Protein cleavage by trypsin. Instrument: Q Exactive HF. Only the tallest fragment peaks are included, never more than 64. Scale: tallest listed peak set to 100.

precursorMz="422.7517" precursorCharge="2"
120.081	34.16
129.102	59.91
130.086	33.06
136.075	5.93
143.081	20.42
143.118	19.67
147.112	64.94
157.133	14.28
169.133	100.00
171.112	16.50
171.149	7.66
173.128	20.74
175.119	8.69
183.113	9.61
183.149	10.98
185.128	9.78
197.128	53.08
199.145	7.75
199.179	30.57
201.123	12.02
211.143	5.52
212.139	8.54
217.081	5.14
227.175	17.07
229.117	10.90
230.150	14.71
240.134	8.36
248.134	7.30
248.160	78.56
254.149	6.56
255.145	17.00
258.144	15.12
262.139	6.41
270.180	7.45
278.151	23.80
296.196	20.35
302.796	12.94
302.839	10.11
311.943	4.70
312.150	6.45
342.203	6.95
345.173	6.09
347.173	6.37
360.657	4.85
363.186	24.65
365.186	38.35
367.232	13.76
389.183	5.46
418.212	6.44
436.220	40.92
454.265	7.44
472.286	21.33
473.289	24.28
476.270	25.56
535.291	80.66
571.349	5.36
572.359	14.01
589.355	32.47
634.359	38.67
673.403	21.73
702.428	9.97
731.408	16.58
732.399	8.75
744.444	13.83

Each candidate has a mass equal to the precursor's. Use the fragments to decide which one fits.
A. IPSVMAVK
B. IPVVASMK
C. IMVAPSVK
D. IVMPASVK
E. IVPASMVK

Result: B, IPVVASMK. Looking at matched b and y ions, we get 4 for A, 8 for B, 2 for C, 2 for D and 3 for E.

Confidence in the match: 99%
What each peak is: {"y(5)": 535.291, "y(1)": 147.112, "y(1)-H2O": 129.102, "y(4)": 436.220, "y(6)": 634.359, "y(3)": 365.186, "y(1)-NH3": 130.086, "y(2)": 278.151, "internal-PVV": 296.196, "y(7)": 731.408, "internal-VAS": 258.144, "internal-PVVA": 367.232, "a(2)": 183.149, "internal-VAS-H2O": 240.134, "internal-VVA": 270.180, "internal-PVVAS": 454.265, "y(4)-H2O": 418.212, "y(3)-H2O": 347.173, "b(2)": 211.143, "internal-VASM": 389.183}